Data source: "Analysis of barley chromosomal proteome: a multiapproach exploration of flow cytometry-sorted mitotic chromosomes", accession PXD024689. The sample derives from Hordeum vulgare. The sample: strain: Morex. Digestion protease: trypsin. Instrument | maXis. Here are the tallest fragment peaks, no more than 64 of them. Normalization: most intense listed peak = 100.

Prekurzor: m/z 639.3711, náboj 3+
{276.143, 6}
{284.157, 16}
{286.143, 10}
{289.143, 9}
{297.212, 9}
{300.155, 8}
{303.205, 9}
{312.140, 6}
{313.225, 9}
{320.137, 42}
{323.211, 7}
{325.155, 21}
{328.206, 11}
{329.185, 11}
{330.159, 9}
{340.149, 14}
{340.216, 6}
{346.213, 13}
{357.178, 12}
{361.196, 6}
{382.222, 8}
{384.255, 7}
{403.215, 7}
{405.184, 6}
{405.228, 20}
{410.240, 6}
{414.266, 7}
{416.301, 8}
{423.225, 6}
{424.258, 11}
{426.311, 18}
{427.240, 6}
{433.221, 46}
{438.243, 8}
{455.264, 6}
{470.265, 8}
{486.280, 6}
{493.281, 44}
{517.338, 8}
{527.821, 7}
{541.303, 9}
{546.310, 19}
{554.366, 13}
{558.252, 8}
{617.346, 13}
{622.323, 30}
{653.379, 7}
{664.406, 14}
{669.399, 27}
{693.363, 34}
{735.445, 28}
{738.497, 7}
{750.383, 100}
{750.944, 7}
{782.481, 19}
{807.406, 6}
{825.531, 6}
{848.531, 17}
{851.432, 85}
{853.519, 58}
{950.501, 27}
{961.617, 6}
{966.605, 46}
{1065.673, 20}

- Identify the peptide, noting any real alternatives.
  KALLQDIAIVTGAEFQAK
Reliability: 99%

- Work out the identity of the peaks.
  346.213 is y3 | 493.281 is y4 | 622.323 is y5 | 693.363 is y6 | 750.383 is y7 | 851.432 is y8 | 950.501 is y9 | 313.225 is b3 | 426.311 is b4 | 554.366 is b5 | 669.399 is b6 | 782.481 is b7 | 853.519 is b8 | 966.605 is b9 | 1065.673 is b10 | 329.185 is y3-NH3 | 825.531 is a8 | 300.155 is internal DIA | 357.178 is internal LQD | 470.265 is internal LLQD

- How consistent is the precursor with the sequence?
  The theoretical value, m/z 639.3666, yields a relative error of +7.1 ppm.

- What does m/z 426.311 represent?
  At m/z 426.311: b4, corresponding to the first 4 residues (KALL), charge 1+.

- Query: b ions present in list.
  b3, b4, b5, b6, b7, b8, b9 and b10.